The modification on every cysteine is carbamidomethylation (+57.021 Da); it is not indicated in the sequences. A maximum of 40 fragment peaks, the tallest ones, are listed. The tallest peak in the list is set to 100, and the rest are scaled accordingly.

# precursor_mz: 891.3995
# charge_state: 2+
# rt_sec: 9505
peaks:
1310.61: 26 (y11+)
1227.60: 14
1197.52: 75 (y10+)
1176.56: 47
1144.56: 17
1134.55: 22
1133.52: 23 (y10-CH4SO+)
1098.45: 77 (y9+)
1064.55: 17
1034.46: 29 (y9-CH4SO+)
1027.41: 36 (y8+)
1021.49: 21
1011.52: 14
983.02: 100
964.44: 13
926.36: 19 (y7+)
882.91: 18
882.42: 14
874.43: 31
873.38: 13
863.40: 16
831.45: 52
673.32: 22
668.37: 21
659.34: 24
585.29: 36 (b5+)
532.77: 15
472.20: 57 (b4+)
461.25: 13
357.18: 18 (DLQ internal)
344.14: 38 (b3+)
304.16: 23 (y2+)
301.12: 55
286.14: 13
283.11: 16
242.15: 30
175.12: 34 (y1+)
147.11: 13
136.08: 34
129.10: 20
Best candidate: DDLQIVATCM[Oxidation]SLDER
Posterior probability: 0.90
Also possible: none
Modifications: oxidation on M10 | Formula: C71H120N20O29S2 | Theoretical neutral mass: 1780.7972 Da | Mass error: -7.1 ppm | Intensity explained: 42% | Backbone bonds with an ion: 8 of 14 | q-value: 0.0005 | Order not shown by the fragments: D1-L3, C9-D13

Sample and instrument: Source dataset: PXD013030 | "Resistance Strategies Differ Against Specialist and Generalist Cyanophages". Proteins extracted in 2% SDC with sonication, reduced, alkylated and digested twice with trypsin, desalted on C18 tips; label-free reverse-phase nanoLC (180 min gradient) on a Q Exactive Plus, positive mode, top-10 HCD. Recorded for this sample: organism: Synechococcus; treatment: cyanophage infection. Proteins were proteolysed with trypsin. For these spectra the fragmentation method was HCD.